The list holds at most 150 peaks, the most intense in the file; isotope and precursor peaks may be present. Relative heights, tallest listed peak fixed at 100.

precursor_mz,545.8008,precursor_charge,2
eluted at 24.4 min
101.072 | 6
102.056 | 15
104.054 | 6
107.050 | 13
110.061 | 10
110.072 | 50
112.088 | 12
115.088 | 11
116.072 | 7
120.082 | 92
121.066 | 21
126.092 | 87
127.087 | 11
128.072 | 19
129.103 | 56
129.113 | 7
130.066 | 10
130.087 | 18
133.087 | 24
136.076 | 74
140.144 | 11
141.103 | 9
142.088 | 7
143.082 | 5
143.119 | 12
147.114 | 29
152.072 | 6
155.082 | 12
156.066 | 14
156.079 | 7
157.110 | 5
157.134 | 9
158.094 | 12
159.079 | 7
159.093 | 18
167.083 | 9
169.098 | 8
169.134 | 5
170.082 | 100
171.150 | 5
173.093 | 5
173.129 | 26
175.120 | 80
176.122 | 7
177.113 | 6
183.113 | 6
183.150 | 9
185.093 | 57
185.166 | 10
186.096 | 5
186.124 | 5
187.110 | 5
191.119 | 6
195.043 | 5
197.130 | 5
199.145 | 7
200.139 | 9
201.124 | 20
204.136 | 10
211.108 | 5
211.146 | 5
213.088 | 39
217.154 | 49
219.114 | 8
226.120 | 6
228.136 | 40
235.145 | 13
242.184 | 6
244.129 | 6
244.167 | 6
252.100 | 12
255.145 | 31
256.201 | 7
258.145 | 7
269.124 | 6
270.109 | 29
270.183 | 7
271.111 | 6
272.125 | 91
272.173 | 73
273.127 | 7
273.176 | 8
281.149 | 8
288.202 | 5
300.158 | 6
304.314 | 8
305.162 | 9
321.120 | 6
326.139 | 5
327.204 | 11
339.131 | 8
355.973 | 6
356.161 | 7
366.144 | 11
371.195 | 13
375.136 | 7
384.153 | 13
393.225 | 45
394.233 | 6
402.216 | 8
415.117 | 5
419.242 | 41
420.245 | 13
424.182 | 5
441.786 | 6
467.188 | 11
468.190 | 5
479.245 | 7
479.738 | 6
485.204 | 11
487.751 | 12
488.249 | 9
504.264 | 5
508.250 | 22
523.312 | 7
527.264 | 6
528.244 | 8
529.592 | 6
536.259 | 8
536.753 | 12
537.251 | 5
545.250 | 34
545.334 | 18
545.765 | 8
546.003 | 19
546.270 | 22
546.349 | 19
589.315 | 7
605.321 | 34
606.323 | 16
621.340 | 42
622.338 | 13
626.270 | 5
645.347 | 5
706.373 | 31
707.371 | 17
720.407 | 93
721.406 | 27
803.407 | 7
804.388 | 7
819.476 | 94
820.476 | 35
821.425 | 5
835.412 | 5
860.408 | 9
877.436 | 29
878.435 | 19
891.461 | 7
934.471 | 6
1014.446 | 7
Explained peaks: y1 +R at 175.120, y3 +AF at 393.225, y4 +D at 508.250, y5 +I at 621.340, y6 +V at 720.407, y7 +V at 819.476, b2 +GK[Malonyl] at 272.125, b3 +V at 371.195, y1-H2O at 157.110, y1-NH3 at 158.094, y2-NH3 at 305.162, a2 at 244.129, int IDA at 300.158, Imm-R-NH3 at 112.088, Imm-F at 120.082, Imm-R at 129.113, y1 isotope at 176.122, b2 isotope at 273.127, y3 isotope at 394.233, y5 isotope at 622.338, y6 isotope at 721.406, y7 isotope at 820.476
First choice: GK[Malonyl]VVIDAFR
How sure: very strong
PTMs: malonylation on K2
Elemental formula: C49H79N13O15
Error: +4.8 ppm
Matched intensity: 28%
Bonds covered: 6 of 8

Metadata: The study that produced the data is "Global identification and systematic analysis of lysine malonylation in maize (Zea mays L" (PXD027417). Organism: Zea mays. Enzyme: trypsin. MS/MS on Q Exactive Plus, fragmentation by HCD.